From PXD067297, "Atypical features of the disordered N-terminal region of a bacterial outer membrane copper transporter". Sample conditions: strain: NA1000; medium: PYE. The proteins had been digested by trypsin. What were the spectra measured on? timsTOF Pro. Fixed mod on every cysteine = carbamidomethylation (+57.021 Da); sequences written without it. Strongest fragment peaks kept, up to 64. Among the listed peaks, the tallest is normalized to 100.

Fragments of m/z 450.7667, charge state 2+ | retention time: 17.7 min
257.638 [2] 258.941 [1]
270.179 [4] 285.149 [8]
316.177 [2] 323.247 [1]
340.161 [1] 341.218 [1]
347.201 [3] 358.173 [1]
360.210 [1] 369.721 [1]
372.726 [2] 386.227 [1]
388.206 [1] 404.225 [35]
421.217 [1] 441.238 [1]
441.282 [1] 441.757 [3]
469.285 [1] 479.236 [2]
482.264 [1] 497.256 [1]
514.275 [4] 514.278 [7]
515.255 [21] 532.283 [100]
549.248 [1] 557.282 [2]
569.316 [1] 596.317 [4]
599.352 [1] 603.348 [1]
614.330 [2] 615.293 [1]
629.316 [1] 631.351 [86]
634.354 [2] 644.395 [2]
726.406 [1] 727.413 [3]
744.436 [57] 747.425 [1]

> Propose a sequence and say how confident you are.
GVLVQGATR, firm

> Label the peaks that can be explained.
257.638 -> y5-18^2 | 270.179 -> b3 | 316.177 -> y6^2 | 341.218 -> internal-LVQ | 347.201 -> y3 | 358.173 -> internal-QGAT | 372.726 -> y7^2 | 404.225 -> y4 | 441.757 -> precursor-18^2 | 514.275 -> y5-18 | 515.255 -> y5-17 | 532.283 -> y5 | 614.330 -> y6-17 | 631.351 -> y6 | 726.406 -> b8 | 727.413 -> y7-17 | 744.436 -> y7